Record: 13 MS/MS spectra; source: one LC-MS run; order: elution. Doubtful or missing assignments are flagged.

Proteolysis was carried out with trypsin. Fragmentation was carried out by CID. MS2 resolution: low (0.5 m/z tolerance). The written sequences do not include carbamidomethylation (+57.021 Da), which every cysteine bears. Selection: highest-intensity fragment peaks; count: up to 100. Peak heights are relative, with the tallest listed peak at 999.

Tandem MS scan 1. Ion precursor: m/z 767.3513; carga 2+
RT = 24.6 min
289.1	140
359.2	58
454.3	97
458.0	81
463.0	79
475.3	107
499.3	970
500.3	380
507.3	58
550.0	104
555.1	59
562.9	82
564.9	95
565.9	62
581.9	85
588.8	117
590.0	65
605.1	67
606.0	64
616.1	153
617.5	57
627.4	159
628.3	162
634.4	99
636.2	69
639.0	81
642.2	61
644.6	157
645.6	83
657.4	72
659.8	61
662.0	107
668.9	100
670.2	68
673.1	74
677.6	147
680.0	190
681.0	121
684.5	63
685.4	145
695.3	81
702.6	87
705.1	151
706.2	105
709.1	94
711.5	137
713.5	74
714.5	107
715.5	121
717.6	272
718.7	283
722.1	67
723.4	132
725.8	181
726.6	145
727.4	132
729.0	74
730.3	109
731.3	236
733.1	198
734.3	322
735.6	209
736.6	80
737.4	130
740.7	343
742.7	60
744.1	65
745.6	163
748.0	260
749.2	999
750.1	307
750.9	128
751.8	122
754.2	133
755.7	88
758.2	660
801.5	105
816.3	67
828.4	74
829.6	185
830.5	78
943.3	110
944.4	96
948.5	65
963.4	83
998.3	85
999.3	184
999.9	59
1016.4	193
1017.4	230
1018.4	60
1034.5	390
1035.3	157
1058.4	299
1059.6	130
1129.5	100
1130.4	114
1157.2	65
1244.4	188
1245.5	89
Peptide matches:
1) SSAGTADDNSGAPLGGR with an M+1 precursor: 99%
Modified residues: none; Calculated monoisotopic mass: 1531.6863 Da
Explained peaks: 289.1 is y3+, 499.3 is y5+, 627.4 is y7+, 828.4 is y9+, 943.3 is y10+, 1058.4 is y11+, 1129.5 is y12+, 680.0 is y15++, 723.4 is y16++, 475.3 is b6+, 963.4 is b11+, 1034.5 is b12+, 1244.4 is b14+, 1016.4 is b12-H2O+, 714.5 is y8+ or y16-H2O++, 758.2 is p-H2O++, 500.3 is y5+ 13C, 1035.3 is b12+ 13C, 1059.6 is y11+ 13C, 1245.5 is b14+ 13C

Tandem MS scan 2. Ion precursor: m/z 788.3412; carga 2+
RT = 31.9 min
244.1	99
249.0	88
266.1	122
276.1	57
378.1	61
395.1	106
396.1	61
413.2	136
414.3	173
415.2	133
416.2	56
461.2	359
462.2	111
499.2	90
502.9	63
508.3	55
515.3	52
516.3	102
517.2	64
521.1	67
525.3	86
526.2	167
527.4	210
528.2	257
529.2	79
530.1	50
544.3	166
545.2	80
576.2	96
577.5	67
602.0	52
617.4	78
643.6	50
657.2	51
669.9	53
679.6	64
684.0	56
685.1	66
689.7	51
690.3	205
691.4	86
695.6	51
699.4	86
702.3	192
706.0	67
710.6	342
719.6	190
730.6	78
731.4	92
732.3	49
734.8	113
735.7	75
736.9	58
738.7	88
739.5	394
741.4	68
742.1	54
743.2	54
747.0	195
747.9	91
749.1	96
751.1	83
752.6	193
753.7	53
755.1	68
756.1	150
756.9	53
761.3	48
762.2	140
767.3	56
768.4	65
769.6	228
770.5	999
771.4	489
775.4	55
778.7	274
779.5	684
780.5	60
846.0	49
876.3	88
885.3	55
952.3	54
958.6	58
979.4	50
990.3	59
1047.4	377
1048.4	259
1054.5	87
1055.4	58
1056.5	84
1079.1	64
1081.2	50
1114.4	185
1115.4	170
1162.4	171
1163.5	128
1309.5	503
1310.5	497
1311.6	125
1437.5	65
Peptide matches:
1) HQFDGNWNDANTR with an M+1 precursor: 99%
Modified residues: none; Calculated monoisotopic mass: 1573.6658 Da
Explained peaks: 276.1 is y2+, 461.2 is y4+, 576.2 is y5+, 690.3 is y6+, 876.3 is y7+, 990.3 is y8+, 1047.4 is y9+, 1162.4 is y10+, 1309.5 is y11+, 1437.5 is y12+, 266.1 is b2+, 413.2 is b3+, 528.2 is b4+, 699.4 is b6+, 885.3 is b7+, 1114.4 is b9+, 249.0 is b2-NH3+, 395.1 is b3-H2O+, 778.7 is p-H2O++, 462.2 is y4+ 13C, 529.2 is b4+ 13C, 691.4 is y6+ 13C, 1048.4 is y9+ 13C, 1163.5 is y10+ 13C, 1310.5 is y11+ 13C

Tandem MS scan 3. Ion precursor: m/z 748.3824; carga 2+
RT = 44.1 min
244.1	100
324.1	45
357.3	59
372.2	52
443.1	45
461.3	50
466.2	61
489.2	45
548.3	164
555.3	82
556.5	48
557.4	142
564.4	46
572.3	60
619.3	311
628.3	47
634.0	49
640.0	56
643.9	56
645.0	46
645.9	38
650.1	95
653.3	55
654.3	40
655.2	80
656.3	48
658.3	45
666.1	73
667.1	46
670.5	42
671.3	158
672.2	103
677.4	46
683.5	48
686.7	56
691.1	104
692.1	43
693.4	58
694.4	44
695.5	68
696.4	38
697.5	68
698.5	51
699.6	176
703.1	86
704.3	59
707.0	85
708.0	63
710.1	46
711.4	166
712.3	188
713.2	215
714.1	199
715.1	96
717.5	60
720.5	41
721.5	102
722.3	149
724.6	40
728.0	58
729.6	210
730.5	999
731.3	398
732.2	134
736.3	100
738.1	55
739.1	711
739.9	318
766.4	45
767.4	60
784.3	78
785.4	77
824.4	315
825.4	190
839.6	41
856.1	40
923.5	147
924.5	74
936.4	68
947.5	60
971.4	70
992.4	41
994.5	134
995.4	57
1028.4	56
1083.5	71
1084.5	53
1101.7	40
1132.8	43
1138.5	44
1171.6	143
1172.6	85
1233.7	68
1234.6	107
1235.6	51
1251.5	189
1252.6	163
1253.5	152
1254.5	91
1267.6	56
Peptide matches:
1) QVDSAAVLYNASTR with an M+1 precursor: 99%
Modified residues: none; Calculated monoisotopic mass: 1493.7474 Da
Explained peaks: 548.3 is y5+, 711.4 is y6+, 824.4 is y7+, 923.5 is y8+, 994.5 is y9+, 1267.6 is y12+, 572.3 is b6+, 671.3 is b7+, 947.5 is b9+, 693.4 is y6-H2O+, 555.3 is b6-NH3+, 653.3 is b7-H2O+, 766.4 is b8-H2O+, 767.4 is b8-NH3+, 739.1 is p-H2O++, 825.4 is y7+ 13C, 924.5 is y8+ 13C, 995.4 is y9+ 13C

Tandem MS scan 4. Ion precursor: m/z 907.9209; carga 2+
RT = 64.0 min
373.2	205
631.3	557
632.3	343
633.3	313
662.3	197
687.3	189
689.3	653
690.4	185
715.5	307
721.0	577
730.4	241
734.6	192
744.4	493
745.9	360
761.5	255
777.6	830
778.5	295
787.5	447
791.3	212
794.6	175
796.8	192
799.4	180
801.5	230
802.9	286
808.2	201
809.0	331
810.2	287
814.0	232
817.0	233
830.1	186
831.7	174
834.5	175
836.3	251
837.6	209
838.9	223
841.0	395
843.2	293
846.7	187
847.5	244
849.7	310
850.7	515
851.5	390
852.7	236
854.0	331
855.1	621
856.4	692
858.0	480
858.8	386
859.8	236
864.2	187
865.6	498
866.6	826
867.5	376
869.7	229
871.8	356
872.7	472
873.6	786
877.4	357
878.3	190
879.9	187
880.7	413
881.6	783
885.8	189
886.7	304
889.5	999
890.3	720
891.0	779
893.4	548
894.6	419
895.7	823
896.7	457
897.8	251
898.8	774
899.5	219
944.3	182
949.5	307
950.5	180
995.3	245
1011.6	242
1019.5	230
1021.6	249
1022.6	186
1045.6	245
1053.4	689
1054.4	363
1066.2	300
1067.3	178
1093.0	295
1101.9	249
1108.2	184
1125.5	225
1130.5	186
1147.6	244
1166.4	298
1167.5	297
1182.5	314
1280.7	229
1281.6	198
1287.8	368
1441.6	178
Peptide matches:
1) IFICNLCGFSNDTPR with an M+1 precursor: 99%
Modified residues: only the fixed ones; Calculated monoisotopic mass: 1812.8287 Da
Explained peaks: 373.2 is y3+, 689.3 is y6+, 836.3 is y7+, 893.4 is y8+, 1053.4 is y9+, 1166.4 is y10+, 1280.7 is y11+, 721.0 is y12++, 777.6 is y13++, 761.5 is b6+, 1125.5 is b9+, 1441.6 is b12+, 744.4 is b6-NH3+, 898.8 is p-H2O++, 690.4 is y6+ 13C, 1054.4 is y9+ 13C, 1281.6 is y11+ 13C

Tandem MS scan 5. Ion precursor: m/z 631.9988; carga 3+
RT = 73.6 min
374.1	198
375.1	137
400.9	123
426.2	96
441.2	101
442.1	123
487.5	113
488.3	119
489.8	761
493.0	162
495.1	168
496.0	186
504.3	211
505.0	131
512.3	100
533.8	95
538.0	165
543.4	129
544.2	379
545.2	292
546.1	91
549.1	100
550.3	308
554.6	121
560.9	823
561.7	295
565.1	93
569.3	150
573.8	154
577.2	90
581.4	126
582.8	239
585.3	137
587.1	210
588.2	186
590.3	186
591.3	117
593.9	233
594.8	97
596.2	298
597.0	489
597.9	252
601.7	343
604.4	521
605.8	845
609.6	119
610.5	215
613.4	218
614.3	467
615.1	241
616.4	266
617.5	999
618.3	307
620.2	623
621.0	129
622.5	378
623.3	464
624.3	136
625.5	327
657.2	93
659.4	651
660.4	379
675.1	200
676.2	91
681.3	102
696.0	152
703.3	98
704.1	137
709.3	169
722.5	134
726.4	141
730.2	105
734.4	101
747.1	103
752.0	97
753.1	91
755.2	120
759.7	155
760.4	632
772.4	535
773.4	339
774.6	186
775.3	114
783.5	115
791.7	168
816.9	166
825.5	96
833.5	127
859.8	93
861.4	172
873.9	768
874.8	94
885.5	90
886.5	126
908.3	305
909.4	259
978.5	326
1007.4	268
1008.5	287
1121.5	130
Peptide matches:
1) FYDPQAGEVLIDGINIK with an M+2 precursor: 90%
Modified residues: none; Calculated monoisotopic mass: 1890.9727 Da
Explained peaks: 374.1 is y3+, 487.5 is y4+, 544.2 is y5+, 659.4 is y6+, 772.4 is y7+, 885.5 is y8+, 493.0 is y9++, 791.7 is y15++, 426.2 is b3+, 908.3 is b8+, 1007.4 is b9+, 504.3 is b9++, 560.9 is b10++, 617.5 is b11++, 703.3 is b13++, 816.9 is b15++, 873.9 is b16++, 625.5 is p-H2O+++, 773.4 is y7+ 13C

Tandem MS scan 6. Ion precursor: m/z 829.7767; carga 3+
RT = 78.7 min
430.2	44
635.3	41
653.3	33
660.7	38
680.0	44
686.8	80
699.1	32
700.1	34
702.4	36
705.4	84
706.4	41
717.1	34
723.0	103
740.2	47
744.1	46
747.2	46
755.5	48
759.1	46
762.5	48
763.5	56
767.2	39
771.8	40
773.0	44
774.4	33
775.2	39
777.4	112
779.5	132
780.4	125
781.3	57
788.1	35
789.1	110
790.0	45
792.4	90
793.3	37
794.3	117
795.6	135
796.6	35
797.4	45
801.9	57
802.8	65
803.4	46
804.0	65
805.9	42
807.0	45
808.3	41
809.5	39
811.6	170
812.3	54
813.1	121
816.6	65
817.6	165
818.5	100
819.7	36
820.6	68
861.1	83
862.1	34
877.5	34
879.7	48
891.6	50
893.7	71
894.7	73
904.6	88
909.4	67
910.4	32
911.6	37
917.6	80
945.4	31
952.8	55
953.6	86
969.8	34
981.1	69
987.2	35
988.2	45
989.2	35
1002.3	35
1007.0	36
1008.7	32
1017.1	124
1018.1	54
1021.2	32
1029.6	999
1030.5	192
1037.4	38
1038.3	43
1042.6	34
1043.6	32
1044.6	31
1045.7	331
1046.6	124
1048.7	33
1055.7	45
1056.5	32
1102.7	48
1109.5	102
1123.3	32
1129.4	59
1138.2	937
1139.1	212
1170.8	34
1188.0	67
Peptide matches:
1) LGLLGGAALYLGNQTLYNVEGGHR with an M+1 precursor: 90%
Modified residues: none; Calculated monoisotopic mass: 2485.3078 Da
Explained peaks: 723.0 is y13++, 779.5 is y14++, 861.1 is y15++, 917.6 is y16++, 1017.1 is y19++, 1045.7 is y20++, 653.3 is b8+, 1042.6 is b11+

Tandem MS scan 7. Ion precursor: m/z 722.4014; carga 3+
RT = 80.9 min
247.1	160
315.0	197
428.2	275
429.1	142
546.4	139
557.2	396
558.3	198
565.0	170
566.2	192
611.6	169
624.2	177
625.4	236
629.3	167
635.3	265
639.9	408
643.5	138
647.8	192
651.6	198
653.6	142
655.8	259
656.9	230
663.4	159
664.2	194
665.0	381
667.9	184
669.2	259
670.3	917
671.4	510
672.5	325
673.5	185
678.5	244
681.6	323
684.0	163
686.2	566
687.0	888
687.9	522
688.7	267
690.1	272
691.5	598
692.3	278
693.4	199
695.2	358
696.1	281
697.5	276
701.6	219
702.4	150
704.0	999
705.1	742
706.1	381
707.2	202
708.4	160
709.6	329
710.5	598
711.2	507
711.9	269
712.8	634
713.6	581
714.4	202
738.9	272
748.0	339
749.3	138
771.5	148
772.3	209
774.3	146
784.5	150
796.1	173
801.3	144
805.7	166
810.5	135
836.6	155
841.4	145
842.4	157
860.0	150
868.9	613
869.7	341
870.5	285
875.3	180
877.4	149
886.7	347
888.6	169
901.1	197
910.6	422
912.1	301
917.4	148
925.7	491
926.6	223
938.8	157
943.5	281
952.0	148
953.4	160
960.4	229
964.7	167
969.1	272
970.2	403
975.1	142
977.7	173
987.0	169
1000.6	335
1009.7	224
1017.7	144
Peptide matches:
1) LNNAEKPGDLLESLLELPAK with an M+1 precursor: 99%
Modified residues: none; Calculated monoisotopic mass: 2163.1787 Da
Explained peaks: 315.0 is y3+, 428.2 is y4+, 557.2 is y5+, 912.1 is y17++, 969.1 is y18++, 647.8 is b12++, 691.5 is b13++, 868.9 is b16++, 925.7 is b17++, 1009.7 is b19++, 749.3 is b7-H2O+, 670.3 is y6+ or b6+, 748.0 is y14++ or b14++

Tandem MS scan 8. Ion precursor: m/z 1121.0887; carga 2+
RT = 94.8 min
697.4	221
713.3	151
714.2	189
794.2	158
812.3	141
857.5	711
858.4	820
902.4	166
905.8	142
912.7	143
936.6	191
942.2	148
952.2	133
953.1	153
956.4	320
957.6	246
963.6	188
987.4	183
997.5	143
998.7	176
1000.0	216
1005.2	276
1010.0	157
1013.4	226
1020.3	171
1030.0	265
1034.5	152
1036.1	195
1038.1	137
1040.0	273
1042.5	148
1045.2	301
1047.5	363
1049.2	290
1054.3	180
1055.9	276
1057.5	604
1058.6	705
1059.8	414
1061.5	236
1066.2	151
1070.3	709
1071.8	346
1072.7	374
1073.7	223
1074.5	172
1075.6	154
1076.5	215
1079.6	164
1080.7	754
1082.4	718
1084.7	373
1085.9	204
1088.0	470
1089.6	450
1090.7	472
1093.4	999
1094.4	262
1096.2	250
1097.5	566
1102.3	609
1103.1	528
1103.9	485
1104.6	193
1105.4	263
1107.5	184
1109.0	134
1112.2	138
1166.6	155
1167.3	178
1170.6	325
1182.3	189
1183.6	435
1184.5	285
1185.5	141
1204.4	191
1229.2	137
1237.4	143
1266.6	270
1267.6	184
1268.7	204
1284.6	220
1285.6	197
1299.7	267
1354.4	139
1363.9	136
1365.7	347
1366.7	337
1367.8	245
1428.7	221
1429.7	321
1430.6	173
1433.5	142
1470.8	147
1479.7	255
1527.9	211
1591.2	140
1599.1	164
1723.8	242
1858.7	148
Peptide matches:
1) VNVSELAVEELTVSEYLAFK with an M+1 precursor: 90%
Modified residues: none; Calculated monoisotopic mass: 2239.1624 Da
Explained peaks: 857.5 is y7+, 956.4 is y8+, 1057.5 is y9+, 1170.6 is y10+, 1299.7 is y11+, 1428.7 is y12+, 1527.9 is y13+, 713.3 is b7+, 812.3 is b8+, 1183.6 is b11+, 1284.6 is b12+, 1470.8 is b14+, 1166.6 is b11-NH3+, 1266.6 is b12-H2O+, 957.6 is y8+ 13C, 1184.5 is b11+ 13C, 1285.6 is b12+ 13C

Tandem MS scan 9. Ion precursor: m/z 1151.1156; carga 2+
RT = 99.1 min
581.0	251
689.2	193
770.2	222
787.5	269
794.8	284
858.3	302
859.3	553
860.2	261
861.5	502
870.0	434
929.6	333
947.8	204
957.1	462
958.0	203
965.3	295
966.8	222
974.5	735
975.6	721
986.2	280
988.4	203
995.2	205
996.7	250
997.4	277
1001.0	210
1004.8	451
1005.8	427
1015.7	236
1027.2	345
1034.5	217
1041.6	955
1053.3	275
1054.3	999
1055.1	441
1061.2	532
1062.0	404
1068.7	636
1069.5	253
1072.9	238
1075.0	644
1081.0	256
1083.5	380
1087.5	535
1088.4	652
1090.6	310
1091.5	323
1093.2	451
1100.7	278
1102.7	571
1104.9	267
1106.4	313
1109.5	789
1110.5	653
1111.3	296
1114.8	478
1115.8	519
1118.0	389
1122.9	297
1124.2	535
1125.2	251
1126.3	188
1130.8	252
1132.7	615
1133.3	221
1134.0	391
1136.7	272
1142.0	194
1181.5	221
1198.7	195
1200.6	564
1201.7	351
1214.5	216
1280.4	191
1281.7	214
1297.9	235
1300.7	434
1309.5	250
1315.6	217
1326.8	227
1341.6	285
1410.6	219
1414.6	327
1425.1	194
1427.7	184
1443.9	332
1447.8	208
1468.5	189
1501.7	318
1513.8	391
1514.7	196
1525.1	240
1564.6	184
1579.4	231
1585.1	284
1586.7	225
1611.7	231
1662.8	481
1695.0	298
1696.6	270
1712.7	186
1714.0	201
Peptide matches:
1) FNLNVQAVDVLLDNIQSIER with an M+1 precursor: 85%
Modified residues: none; Calculated monoisotopic mass: 2299.2172 Da
Explained peaks: 859.3 is y7+, 974.5 is y8+, 1087.5 is y9+, 1200.6 is y10+, 1414.6 is y12+, 1513.8 is y13+, 1712.7 is y15+, 787.5 is b7+, 1326.8 is b12+, 1281.7 is y11-H2O+, 770.2 is b7-NH3+, 860.2 is y7+ 13C, 1201.7 is y10+ 13C, 1514.7 is y13+ 13C

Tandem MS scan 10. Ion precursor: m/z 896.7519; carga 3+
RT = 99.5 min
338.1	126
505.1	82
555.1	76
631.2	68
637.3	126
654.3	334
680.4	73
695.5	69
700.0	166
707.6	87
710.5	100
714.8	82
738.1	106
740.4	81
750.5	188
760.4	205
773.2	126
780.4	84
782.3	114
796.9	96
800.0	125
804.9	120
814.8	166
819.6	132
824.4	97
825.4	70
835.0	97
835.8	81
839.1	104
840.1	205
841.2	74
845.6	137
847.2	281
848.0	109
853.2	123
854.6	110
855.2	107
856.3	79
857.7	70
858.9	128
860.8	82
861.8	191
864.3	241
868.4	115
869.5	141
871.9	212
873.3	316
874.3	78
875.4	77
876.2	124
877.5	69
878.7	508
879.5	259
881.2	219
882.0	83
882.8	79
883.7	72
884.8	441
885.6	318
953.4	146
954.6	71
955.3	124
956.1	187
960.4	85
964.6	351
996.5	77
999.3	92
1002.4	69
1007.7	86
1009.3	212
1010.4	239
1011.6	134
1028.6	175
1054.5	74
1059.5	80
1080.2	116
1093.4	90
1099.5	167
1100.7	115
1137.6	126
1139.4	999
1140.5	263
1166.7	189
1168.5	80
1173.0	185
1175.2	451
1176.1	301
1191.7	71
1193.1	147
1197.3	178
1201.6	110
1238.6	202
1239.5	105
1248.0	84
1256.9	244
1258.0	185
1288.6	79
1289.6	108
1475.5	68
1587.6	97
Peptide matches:
1) DLDSAEELSSQLGELFEEDQLYR with an M+2 precursor: 70%
2) DLDSAEELSSQLGELFEEDQ(deam)LYR with an M+1 precursor: 15%
The extra dalton could be deamidation or an isotope peak.
Explained peaks for the leading candidate: 338.1 is y2+, 1099.5 is y8+, 700.0 is y11++, 864.3 is y14++, 1028.6 is y17++, 1093.4 is y18++, 631.2 is b6+, 760.4 is b7+, 873.3 is b8+, 960.4 is b9+, 1288.6 is b12+, 738.1 is b14++, 1587.6 is b15+, 1054.5 is b19++, 1175.2 is b21++, 874.3 is b8+ 13C, 1100.7 is y8+ 13C

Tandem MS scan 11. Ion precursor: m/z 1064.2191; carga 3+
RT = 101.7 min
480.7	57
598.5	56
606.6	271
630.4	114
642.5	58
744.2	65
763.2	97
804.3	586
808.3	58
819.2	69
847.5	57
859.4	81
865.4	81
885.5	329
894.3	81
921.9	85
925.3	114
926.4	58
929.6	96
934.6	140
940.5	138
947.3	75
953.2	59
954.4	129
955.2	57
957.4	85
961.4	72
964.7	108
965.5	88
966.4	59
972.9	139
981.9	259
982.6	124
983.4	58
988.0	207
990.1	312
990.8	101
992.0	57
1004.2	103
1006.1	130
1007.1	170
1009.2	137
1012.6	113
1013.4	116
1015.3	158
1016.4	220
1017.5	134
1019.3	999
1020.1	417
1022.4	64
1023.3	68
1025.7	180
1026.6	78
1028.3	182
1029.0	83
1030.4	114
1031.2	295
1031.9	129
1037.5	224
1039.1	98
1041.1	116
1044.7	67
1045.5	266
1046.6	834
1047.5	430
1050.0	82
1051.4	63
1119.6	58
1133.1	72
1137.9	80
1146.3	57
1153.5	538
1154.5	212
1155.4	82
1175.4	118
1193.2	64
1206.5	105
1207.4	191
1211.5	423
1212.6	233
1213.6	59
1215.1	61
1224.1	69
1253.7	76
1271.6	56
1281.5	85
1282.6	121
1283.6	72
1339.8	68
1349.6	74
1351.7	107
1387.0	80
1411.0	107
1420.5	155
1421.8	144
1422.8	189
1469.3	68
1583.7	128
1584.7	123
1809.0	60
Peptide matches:
1) YEFPLQFDIPVAYPQVAPEIELPTLDGK with an M+1 precursor: 90%
Modified residues: none; Calculated monoisotopic mass: 3188.6322 Da
Explained peaks: 630.4 is y6+, 1211.5 is y11+, 1282.6 is y12+, 804.3 is y15++, 885.5 is y16++, 1019.3 is y19++, 1133.1 is y21++, 1206.5 is y22++, 925.3 is b7+, 1153.5 is b9+, 1349.6 is b11+, 1420.5 is b12+, 1583.7 is b13+, 1809.0 is b15+, 954.4 is b16++, 990.1 is b17++, 1224.1 is b21++, 961.4 is y18-H2O++, 1022.4 is b8-H2O+, 1023.3 is b8-NH3+, 1215.1 is b21-H2O++, 1271.6 is b22-H2O++, 926.4 is b7+ 13C, 1154.5 is b9+ 13C, 1212.6 is y11+ 13C, 1283.6 is y12+ 13C, 1584.7 is b13+ 13C

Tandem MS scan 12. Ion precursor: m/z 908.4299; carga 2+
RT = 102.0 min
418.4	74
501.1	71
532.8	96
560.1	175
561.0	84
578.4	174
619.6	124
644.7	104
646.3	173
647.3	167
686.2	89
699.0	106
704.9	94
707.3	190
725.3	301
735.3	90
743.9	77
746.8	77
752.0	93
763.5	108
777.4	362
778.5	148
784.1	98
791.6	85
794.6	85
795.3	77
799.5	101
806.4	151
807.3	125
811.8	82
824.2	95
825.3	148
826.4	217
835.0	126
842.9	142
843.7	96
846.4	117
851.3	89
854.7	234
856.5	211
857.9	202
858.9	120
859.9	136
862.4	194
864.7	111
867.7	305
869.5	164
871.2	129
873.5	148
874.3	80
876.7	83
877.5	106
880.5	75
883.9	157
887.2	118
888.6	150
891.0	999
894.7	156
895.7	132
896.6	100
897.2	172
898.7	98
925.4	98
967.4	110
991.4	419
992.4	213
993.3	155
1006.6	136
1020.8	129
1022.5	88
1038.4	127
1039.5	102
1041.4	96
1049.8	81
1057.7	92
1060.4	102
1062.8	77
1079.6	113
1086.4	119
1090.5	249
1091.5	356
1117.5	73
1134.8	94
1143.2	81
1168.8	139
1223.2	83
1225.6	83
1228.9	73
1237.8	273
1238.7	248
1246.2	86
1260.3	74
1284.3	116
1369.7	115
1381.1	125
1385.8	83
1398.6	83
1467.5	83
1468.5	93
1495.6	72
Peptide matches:
1) EDADFFVDVMDIALSK with an M+1 precursor: 99%
Modified residues: none; Calculated monoisotopic mass: 1813.8444 Da
Explained peaks: 418.4 is y4+, 646.3 is y6+, 777.4 is y7+, 876.7 is y8+, 991.4 is y9+, 1090.5 is y10+, 1237.8 is y11+, 619.6 is y11++, 578.4 is b5+, 725.3 is b6+, 824.2 is b7+, 1038.4 is b9+, 560.1 is b5-H2O+, 707.3 is b6-H2O+, 806.4 is b7-H2O+, 561.0 is b5-H2O+ 13C, 778.5 is y7+ 13C, 992.4 is y9+ 13C, 1039.5 is b9+ 13C, 1238.7 is y11+ 13C

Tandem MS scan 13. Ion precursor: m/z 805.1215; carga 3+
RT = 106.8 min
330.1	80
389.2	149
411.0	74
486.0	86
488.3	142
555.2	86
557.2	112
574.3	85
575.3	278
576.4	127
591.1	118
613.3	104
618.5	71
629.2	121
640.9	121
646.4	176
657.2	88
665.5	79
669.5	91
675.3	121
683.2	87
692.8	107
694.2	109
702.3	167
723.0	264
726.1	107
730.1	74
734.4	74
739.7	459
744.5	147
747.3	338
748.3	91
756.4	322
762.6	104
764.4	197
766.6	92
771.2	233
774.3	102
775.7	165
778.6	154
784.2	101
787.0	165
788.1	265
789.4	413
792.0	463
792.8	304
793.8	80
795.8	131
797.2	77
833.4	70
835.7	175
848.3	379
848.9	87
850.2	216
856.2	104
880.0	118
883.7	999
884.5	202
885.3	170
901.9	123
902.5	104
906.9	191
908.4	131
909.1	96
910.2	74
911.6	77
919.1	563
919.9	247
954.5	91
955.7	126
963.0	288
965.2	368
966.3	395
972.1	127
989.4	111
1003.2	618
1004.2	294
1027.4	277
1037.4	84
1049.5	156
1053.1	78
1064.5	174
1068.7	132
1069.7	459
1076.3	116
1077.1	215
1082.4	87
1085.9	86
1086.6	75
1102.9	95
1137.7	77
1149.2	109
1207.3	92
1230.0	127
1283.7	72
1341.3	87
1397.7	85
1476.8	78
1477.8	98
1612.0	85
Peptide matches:
1) LQLGAPPTDDLLLYAIAASVLEK with an M+2 precursor: 90%
2) LQ(deam)LGAPPTDDLLLYAIAASVLEK with an M+1 precursor: 10%
The extra dalton could be deamidation or an isotope peak.
Modified residues: none; Calculated monoisotopic mass: 2410.3359 Da
Explained peaks for the leading candidate: 389.2 is y3+, 488.3 is y4+, 575.3 is y5+, 646.4 is y6+, 1064.5 is y10+, 965.2 is y18++, 1085.9 is y21++, 778.6 is b8+, 848.3 is b16++, 883.7 is b17++, 919.1 is b18++, 1068.7 is b21++, 557.2 is y5-H2O+, 665.5 is b13-H2O++, 1003.2 is b20-H2O++, 576.4 is y5+ 13C